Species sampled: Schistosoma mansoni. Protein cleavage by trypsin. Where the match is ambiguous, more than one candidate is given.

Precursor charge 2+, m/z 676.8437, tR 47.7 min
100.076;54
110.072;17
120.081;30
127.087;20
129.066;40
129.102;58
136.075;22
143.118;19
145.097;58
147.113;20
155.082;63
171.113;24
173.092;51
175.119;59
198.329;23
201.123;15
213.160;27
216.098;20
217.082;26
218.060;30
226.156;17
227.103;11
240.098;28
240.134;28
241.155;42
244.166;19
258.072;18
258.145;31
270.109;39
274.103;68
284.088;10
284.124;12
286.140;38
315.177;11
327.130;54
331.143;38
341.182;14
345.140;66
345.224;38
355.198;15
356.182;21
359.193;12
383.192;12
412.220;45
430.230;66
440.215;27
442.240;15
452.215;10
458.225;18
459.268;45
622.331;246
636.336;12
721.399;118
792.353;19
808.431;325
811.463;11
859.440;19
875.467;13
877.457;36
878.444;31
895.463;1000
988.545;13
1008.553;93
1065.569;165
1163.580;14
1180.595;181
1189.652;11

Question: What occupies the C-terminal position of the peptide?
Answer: Arginine [R].

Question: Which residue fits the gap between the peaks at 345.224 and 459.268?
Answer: The spacing comes out at 114.044. That corresponds to asparagine (N), residue mass 114.043.

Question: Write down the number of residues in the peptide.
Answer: Length: 13 residues.

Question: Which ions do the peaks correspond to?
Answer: 136.075 [imm(Y)], 143.118 [internal-GL-CO], 145.097 [a2], 155.082 [b2-H2O], 171.113 [internal-GL], 173.092 [b2], 175.119 [y1], 201.123 [internal-LS], 217.082 [internal-TD], 240.134 [internal-GLS-H2O], 258.145 [internal-GLS], 270.109 [b3-H2O], 274.103 [internal-TDG], 286.140 [internal-DGL], 327.130 [b4-H2O], 345.140 [b4], 345.224 [y3], 430.230 [a5], 440.215 [b5-H2O], 442.240 [y4-NH3], 458.225 [b5], 459.268 [y4], 622.331 [y5], 721.399 [y6], 808.431 [y7], 877.457 [y8-H2O], 878.444 [y8-NH3], 895.463 [y8], 1008.553 [y9], 1065.569 [y10], 1180.595 [y11]

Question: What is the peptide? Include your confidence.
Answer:
#1 ATDGLSSVYNGLR	confident

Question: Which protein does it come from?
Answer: Basement membrane-specific heparan sulfate proteoglycan core protein (A0A5K4FGK9), residues 634 to 646; it is shared, with other genes numbering 3.

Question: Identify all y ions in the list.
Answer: y1, y3, y4, y5, y6, y7, y8, y9, y10 and y11.